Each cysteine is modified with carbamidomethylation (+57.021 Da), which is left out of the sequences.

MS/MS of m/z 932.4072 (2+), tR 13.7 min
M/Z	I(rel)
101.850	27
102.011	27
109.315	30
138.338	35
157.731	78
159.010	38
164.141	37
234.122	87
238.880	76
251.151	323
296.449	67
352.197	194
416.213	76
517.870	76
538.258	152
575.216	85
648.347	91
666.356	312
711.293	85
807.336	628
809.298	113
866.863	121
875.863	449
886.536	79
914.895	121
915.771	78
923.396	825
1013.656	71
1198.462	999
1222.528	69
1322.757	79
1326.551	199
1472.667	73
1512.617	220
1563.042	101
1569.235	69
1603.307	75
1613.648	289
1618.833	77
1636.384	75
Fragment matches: y6 = 809.298, y9 = 1198.462, y10 = 1326.551, y12 = 1512.617, y13 = 1613.648, y13(2+) = 807.336, y14(2+) = 875.863, b2 = 251.151, b3 = 352.197, b5 = 538.258, b6 = 666.356, b12 = 1472.667, y14-H2O(2+) = 866.863, b6-H2O = 648.347, parent-H2O(2+) = 923.396, int. TGEK = 416.213
Possible identities: {"IHTGEKPYECQECGR": "confident"}
Modifications: only the fixed ones
Molecular formula: C76H118N24O27S2
Calculated monoisotopic mass: 1862.8040 Da
Bond coverage: 7 of 14
Order taken from the database: G4-E5, P7-E9, C10-E12, C13-R15

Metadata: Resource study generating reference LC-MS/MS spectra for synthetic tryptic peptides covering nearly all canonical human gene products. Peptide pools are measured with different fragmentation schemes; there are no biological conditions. Experimental condition: run type: standard. The fragmentation method was HCD. Sample: chemically synthesised peptides.